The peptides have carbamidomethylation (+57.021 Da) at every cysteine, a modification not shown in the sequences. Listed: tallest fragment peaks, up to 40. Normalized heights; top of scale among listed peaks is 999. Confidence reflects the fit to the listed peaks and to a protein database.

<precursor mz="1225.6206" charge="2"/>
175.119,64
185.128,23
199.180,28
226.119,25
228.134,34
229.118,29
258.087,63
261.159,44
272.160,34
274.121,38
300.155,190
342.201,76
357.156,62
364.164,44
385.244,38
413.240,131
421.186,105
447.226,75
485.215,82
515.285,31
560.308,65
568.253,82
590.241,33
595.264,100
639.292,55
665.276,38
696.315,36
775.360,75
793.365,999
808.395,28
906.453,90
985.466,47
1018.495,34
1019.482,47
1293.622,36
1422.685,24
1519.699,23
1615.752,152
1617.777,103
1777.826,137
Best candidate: ILDALFPCVQGGTTAIPGAFGCGK (confidence 90%)
Theoretical neutral mass: 2449.2134 Da
Explained intensity: 72%
Protein's organism: Schistosoma mansoni
Peaks accounted for:
AL internal: 185.128
a2: 199.180
PGA internal: 226.119
VQ internal: 228.134
LD internal: 229.118
LF internal: 261.159
LDA internal: 300.155
b3: 342.201
PCV internal: 357.156
y3: 364.164
a4: 385.244
b4: 413.240
y4: 421.186
DALF internal: 447.226
PCVQ internal: 485.215
y5: 568.253
PGAFGC internal: 590.241
y6: 639.292
y7: 696.315
y8: 793.365
y9: 906.453
y14: 1293.622
y18: 1777.826

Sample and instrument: The sample originates from Schistosoma mansoni. Digestion enzyme: trypsin.